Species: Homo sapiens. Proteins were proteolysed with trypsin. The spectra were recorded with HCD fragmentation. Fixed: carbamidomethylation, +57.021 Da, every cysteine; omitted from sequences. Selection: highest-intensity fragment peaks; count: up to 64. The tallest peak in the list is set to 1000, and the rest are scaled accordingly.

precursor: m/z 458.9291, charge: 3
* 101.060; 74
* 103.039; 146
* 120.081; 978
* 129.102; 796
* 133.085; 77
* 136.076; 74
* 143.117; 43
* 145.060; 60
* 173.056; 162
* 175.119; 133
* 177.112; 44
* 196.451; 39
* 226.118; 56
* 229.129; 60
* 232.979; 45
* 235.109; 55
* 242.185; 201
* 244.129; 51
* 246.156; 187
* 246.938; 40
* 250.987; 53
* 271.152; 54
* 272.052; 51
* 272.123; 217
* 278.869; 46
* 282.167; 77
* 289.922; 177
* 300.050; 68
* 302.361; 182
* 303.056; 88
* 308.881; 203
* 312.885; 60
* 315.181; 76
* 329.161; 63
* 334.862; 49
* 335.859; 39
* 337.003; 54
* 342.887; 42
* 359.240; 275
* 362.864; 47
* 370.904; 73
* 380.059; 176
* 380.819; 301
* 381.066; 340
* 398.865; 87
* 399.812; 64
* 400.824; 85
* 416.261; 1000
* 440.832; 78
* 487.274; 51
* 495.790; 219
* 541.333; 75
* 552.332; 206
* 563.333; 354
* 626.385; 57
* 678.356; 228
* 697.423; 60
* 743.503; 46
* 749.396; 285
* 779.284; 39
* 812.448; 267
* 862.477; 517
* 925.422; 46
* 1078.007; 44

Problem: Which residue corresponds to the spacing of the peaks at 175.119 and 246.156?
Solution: The two peaks differ by 71.037; this matches alanine (A), residue mass 71.037.

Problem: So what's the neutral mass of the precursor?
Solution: It comes to 1373.765 Da, via (m/z − 1.00728) × 3.

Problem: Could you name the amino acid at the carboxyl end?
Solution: That is arginine (R).

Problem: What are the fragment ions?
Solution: 175.12 -> y1, 246.16 -> y2, 359.24 -> y3, 416.26 -> y4, 563.33 -> y5, 282.17 -> y5++, 678.36 -> y6, 749.40 -> y7, 862.48 -> y8, 495.79 -> y9++, 552.33 -> y10++, 173.06 -> b2, 272.12 -> b3, 626.39 -> b6, 697.42 -> b7, 812.45 -> b8, 229.13 -> y2-NH3, 487.27 -> y9-NH3++, 145.06 -> a2, 244.13 -> a3, 242.19 -> internal LK, 120.08 -> immonium F

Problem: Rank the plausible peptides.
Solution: DGVLKLADFGLAR (0.99)

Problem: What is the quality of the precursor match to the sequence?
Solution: The m/z should be 458.9295 in theory, so the error is -0.9 ppm.

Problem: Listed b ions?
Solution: b2, b3, b6, b7 and b8.